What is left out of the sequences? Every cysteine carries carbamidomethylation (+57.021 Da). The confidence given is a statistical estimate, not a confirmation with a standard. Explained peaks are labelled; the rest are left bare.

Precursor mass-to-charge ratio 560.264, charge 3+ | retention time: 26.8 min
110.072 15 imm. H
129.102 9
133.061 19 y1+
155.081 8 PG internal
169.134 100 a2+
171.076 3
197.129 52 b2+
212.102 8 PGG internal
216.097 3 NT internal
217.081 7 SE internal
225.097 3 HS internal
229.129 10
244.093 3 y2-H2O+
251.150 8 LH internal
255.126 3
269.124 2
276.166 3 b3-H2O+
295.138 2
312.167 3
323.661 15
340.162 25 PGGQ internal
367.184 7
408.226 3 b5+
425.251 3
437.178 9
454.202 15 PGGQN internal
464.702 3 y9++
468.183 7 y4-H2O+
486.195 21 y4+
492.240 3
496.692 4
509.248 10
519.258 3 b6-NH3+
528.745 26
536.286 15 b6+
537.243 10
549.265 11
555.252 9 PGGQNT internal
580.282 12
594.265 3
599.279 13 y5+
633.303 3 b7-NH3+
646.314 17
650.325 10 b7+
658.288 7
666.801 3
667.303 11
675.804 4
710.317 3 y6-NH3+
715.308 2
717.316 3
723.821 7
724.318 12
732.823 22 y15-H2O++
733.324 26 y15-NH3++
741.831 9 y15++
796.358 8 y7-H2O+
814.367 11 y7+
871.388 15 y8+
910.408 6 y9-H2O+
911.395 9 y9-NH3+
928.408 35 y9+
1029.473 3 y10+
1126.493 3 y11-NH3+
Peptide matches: {"PVPGGQNTGGSQLHSEN": 0.99}
Mods: none
Elemental formula: C68H107N23O27
Share of listed intensity explained: 71%
Bonds covered: 10 of 16
From protein: SH2 domain-containing protein 2A (SH2D2A, Q9NP31)
Residues the ladder does not order: P1-V2, P3-G5, S11-Q12, H14-E16

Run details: Species of origin: Homo sapiens. Fragmentation by HCD.